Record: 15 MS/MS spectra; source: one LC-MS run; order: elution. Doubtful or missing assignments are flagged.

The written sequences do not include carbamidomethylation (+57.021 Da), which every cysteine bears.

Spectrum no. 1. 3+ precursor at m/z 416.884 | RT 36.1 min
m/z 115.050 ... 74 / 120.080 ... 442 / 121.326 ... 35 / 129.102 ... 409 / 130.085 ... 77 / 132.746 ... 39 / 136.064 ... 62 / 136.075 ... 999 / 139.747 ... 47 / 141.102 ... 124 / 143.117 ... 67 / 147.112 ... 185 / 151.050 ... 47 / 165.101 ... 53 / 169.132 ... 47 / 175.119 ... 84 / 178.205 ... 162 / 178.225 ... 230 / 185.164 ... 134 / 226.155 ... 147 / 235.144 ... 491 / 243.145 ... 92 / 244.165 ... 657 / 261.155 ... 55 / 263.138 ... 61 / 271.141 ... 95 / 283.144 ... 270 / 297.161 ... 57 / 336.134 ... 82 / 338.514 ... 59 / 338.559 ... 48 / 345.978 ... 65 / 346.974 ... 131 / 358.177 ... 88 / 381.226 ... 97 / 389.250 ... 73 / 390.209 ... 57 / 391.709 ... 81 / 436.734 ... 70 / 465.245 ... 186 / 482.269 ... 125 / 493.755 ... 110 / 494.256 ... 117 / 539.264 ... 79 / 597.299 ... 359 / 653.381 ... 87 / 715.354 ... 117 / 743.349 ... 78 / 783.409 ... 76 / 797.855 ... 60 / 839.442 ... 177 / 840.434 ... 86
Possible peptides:
- VYFK[+114.0429]DTHPK (prob. 99%)
Mods: a diglycine remnant of ubiquitin on K4
Share of listed intensity explained: 60%
Species: Homo sapiens
Peak assignments: 120.080 is Imm-F, 129.102 is y1-H2O, 130.085 is y1-NH3, 136.075 is Imm-Y, 147.112 is y1, 226.155 is y2-H2O, 235.144 is a2, 244.165 is y2, 263.138 is b2, 381.226 is y3, 465.245 is y4-NH3, 482.269 is y4, 493.755 is y7++, 494.256 is y7++ isotope, 597.299 is y5, 839.442 is y6

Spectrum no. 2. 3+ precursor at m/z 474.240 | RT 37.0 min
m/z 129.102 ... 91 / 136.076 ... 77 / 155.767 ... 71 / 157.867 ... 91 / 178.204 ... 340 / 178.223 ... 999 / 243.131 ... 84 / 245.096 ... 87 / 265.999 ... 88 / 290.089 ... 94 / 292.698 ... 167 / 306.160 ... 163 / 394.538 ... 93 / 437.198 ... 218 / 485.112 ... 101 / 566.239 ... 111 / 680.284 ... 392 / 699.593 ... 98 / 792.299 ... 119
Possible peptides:
- KK[+114.0429]QLENEMMR (prob. 65%)
- K[+114.0429]KQLENEMMR (prob. 20%)
Species: Homo sapiens
Peak assignments (first sequence): 306.160 is y2, 437.198 is y3, 566.239 is y4, 680.284 is y5, 792.299 is y6-NH3

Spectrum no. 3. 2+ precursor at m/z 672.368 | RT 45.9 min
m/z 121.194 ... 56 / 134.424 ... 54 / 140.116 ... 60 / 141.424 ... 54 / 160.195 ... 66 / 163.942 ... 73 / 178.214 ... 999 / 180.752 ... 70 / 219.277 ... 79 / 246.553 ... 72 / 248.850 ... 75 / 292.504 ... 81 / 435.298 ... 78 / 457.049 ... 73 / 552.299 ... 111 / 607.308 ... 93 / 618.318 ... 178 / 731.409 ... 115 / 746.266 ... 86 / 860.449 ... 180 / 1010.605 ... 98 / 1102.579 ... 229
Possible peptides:
- IQK[+114.0429]ELSDLQR (prob. 90%)
Mods: a diglycine remnant of ubiquitin on K3
Share of listed intensity explained: 27%
Species: Homo sapiens
Peak assignments: 607.308 is y9-NH3++, 618.318 is y5, 731.409 is y6, 860.449 is y7, 1102.579 is y8

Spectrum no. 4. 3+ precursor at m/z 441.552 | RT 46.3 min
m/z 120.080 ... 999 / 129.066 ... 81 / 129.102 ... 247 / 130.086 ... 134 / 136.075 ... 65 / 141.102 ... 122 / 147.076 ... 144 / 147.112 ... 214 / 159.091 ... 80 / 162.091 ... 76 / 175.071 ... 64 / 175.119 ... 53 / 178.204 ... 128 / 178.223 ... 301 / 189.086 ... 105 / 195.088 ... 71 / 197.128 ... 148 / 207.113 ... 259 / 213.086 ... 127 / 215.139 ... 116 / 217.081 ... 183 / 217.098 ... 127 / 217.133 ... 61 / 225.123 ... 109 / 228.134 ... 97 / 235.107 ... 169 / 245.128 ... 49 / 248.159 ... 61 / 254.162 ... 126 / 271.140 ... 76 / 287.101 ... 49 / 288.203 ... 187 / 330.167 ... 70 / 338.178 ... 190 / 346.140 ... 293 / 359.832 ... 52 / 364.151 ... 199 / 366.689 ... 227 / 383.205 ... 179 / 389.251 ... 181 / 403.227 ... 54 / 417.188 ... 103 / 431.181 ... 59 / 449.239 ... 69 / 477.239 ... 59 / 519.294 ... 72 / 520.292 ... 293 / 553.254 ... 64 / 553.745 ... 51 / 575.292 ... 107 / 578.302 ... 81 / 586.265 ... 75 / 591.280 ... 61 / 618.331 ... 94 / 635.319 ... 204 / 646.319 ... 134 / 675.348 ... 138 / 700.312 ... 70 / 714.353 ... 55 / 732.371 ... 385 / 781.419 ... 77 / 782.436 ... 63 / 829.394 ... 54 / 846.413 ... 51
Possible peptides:
- FSEINPDMK[+114.0429]K (prob. 99%)
Mods: a diglycine remnant of ubiquitin on K9
Share of listed intensity explained: 57%
Species: Homo sapiens
Peak assignments: 120.080 is Imm-F, 129.102 is y1-H2O, 130.086 is y1-NH3, 147.112 is y1, 189.086 is int. SE-CO, 207.113 is a2, 213.086 is int. PD, 217.081 is int. SE, 217.098 is b2-H2O, 228.134 is int. IN, 235.107 is b2, 330.167 is int. SEI, 346.140 is b3-H2O, 364.151 is b3, 366.689 is y5++, 389.251 is y2, 449.239 is a4, 477.239 is b4, 520.292 is y3, 586.265 is int. PDMK[+114.0429], 591.280 is b5, 635.319 is y4, 714.353 is y5-H2O, 732.371 is y5, 829.394 is y6-NH3, 846.413 is y6

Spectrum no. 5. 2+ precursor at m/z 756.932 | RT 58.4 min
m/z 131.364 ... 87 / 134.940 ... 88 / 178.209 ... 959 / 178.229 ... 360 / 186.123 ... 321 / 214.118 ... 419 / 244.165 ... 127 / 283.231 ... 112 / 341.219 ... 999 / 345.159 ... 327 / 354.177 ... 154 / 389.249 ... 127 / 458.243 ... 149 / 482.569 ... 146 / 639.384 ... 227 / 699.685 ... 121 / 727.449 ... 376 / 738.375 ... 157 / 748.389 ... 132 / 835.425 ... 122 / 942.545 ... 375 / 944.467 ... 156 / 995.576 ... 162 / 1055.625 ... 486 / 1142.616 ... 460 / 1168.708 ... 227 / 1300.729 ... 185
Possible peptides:
- NVMILTNPVAAK[+114.0429]K (prob. 85%)
- NVMILTNPVAAKK[+114.0429] (prob. 15%)
Mods: a diglycine remnant of ubiquitin on K12
Share of listed intensity explained: 37%
Species: Homo sapiens
Peak assignments (first sequence): 186.123 is a2, 214.118 is b2, 345.159 is b3, 389.249 is y2, 458.243 is b4, 727.449 is y6, 942.545 is y8, 1055.625 is y9, 1168.708 is y10

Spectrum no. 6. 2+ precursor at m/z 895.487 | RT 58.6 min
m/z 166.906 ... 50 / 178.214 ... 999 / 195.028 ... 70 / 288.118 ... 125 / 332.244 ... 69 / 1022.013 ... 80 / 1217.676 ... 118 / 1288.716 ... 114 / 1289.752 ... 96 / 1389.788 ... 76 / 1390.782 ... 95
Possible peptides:
- TGEITASSNK[+114.0429]SLNLLK (prob. 85%)
- something else (prob. 15%)
Mods: a diglycine remnant of ubiquitin on K10
Share of listed intensity explained: 28%
Species: Homo sapiens
Peak assignments: 288.118 is b3, 1217.676 is y10, 1288.716 is y11, 1389.788 is y12, 1390.782 is y12 isotope

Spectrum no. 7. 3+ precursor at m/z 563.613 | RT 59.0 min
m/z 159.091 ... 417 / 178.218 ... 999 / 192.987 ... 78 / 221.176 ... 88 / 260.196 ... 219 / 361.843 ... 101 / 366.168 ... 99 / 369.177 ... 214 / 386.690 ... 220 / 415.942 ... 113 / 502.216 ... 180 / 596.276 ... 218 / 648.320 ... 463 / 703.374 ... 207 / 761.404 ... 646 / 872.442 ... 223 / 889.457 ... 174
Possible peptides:
- EK[+114.0429]NQWQLSADDLK (prob. 90%)
Mods: a diglycine remnant of ubiquitin on K2
Share of listed intensity explained: 51%
Species: Homo sapiens
Peak assignments: 159.091 is Imm-W, 260.196 is y2, 596.276 is b4-H2O, 648.320 is y6, 761.404 is y7, 872.442 is y8-NH3, 889.457 is y8

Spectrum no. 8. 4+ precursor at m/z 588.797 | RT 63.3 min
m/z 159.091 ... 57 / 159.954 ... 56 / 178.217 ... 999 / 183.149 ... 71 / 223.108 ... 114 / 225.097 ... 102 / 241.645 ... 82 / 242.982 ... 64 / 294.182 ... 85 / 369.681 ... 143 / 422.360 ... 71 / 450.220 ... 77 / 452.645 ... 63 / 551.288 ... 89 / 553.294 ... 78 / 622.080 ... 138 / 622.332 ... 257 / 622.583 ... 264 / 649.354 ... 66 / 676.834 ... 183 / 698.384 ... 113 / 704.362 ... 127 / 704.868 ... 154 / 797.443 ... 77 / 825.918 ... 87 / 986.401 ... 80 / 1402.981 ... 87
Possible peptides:
- SHSEKMIQGDK[+114.0429]EAVLQYFK (prob. 40%)
- SHSEK[+114.0429]MIQGDKEAVLQYFK (prob. 20%)
- something else (prob. 40%)
Peak assignments (first sequence): 225.097 is b2, 294.182 is y2, 698.384 is y5, 797.443 is y6

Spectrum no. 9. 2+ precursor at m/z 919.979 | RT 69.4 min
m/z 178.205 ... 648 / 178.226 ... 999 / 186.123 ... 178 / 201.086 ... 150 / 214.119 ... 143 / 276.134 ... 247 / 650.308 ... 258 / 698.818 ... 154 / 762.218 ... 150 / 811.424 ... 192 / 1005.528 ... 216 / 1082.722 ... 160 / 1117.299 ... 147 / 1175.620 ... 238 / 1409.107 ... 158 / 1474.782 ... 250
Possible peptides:
- NVNAGGHK[+114.0429]LGLGLEFQA (prob. 90%)
Mods: a diglycine remnant of ubiquitin on K8
Share of listed intensity explained: 38%
Species: Homo sapiens
Peak assignments: 186.123 is a2, 201.086 is y2-NH3, 214.119 is b2, 650.308 is b7, 811.424 is b15++, 1005.528 is b9, 1175.620 is b11, 1474.782 is b14

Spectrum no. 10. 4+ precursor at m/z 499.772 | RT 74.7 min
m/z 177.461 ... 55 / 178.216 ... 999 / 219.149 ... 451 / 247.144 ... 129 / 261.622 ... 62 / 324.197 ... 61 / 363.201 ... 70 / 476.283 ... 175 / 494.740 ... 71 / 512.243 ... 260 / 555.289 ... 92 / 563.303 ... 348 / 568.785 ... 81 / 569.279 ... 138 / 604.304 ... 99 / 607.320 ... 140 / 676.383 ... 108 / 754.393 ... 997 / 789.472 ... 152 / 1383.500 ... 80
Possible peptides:
- K[+114.0429]NGGLGHMNIALLSDLTK (prob. 90%)
Mods: a diglycine remnant of ubiquitin on K1
Share of listed intensity explained: 23%
Species: Homo sapiens
Peak assignments: 512.243 is b9++, 563.303 is y5, 568.785 is b10++, 604.304 is b11++, 676.383 is y6, 789.472 is y7
Likely co-fragmented peptide: FVFMLSTR (2+, m/z 500.77): 247.144 is b2, 363.201 is y3, 476.283 is y4, 607.320 is y5, 754.393 is y6

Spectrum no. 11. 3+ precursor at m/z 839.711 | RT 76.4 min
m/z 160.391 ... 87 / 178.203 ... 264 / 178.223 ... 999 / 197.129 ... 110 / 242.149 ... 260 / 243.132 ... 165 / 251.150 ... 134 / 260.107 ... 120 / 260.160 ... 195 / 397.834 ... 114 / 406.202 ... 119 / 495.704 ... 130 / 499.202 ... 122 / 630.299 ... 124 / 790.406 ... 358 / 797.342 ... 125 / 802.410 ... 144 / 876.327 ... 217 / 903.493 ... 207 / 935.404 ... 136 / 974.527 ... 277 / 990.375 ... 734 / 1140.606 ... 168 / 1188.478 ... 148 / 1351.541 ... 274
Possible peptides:
- M[+15.9949]QNHGYENPTYK[+114.0429]YLEQMQI (prob. 90%)
Mods: oxidation on M1 and a diglycine remnant of ubiquitin on K12
Share of listed intensity explained: 41%
Species: Homo sapiens
Peak assignments: 242.149 is y2-H2O, 243.132 is y2-NH3, 260.160 is y2, 630.299 is y5-H2O, 797.342 is b12++, 876.327 is b7, 935.404 is b14++, 990.375 is b8, 1188.478 is b10, 1351.541 is b11

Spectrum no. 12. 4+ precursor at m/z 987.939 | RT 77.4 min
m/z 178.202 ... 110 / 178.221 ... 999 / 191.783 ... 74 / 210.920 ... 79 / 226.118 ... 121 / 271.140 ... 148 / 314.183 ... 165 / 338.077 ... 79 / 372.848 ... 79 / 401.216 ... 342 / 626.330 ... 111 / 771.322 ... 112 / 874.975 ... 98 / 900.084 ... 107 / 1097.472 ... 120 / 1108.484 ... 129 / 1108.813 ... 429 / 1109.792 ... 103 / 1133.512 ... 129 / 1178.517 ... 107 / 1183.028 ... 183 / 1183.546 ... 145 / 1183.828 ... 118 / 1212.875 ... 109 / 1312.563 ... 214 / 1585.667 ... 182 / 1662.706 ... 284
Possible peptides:
- AK[+114.0429]SPQPPVEEEDEHFDDTVVCLDTYNCDLHFK (prob. 60%)
- something else (prob. 40%)
Peak assignments: 314.183 is b2, 401.216 is b3, 626.330 is b5, 1097.472 is b27+++, 1108.484 is y27+++, 1108.813 is y27+++ isotope, 1312.563 is y10, 1585.667 is y12

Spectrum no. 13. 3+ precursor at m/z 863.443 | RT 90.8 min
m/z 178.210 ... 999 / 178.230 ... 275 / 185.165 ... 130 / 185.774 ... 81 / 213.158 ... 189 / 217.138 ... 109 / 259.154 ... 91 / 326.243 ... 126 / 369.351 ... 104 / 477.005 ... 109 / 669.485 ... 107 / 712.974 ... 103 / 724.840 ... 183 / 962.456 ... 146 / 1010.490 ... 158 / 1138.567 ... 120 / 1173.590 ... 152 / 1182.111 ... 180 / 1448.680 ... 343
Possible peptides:
- VILMLLDNLDPNFQSDQQSK[+114.0429]R (prob. 60%)
- something else (prob. 40%)
Peak assignments: 185.165 is a2, 213.158 is b2, 326.243 is b3, 724.840 is y11++, 962.456 is y7, 1448.680 is y11

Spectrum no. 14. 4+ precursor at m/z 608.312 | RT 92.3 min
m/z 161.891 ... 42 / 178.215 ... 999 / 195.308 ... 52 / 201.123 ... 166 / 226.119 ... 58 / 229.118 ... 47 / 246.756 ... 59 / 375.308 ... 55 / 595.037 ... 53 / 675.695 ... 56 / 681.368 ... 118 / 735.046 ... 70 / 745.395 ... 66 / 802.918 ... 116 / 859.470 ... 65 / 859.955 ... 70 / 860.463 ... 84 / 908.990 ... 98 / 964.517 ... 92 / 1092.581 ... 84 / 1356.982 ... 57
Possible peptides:
- DICPQVLDLFHFQDK[+114.0429]LTAR (prob. 90%)
Mods: a diglycine remnant of ubiquitin on K15
Share of listed intensity explained: 34%
Species: Homo sapiens
Peak assignments: 201.123 is a2, 229.118 is b2, 681.368 is y16+++, 745.395 is y11++, 802.918 is y12++, 859.470 is y13++, 908.990 is y14++, 964.517 is y15-NH3++, 1092.581 is y8

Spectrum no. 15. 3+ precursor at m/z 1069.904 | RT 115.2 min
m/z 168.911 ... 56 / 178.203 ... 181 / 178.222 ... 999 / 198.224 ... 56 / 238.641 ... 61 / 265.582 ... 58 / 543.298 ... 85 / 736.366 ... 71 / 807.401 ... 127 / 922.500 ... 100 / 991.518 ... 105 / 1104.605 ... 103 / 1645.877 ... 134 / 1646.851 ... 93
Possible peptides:
- AIMNLVTGVTSLTFNPTTEILAIASEK[+114.0429]MK (prob. 60%)
- something else (prob. 40%)
Peak assignments: 543.298 is b5, 736.366 is y5, 807.401 is y6, 991.518 is y8, 1104.605 is y9, 1645.877 is y14

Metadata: The specimen is from Homo sapiens. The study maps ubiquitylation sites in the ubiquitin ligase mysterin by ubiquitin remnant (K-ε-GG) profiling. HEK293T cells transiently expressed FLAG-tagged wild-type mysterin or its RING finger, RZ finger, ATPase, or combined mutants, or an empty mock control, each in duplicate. Sample conditions: strain: HEK293T; material: cells; genotype: mysterin RING finger mutant (H4014N) overexpression; extract: K-ε-GG ubiquitin remnant peptide enrichment. Enzyme used for proteolysis: trypsin. Precursors were fragmented using HCD; instrument: Orbitrap Fusion Lumos.